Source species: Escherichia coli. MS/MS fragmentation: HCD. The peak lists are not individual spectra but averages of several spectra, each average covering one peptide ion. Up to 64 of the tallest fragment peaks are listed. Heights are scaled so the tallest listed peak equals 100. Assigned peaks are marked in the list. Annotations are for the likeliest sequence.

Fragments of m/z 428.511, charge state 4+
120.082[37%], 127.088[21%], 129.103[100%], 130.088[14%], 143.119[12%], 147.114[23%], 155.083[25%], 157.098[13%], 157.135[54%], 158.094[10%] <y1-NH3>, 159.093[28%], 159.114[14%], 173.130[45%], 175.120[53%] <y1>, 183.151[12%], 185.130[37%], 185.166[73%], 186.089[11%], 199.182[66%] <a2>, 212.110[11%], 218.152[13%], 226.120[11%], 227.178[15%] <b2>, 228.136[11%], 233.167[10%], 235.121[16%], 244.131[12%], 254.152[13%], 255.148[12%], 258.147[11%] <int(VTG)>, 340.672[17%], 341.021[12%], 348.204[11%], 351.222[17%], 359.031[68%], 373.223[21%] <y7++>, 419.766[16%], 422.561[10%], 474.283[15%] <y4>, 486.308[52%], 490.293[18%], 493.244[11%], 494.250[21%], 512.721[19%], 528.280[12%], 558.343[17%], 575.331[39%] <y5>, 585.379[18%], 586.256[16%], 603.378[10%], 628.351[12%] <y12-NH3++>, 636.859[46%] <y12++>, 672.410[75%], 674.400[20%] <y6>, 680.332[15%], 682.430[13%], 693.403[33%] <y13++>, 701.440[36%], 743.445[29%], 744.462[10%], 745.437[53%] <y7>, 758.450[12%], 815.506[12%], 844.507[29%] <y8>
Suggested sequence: IIVLNADKVAVTGNKR, probability 99%
Formula: C75H135N23O22; Calculated monoisotopic mass: 1710.0152 Da; Matched intensity: 27%; From protein: Large ribosomal subunit protein uL13 (rplM, P0AA10); Residues: 54-69; Species: Escherichia coli; Order taken from the database: N5-K8, G13-K15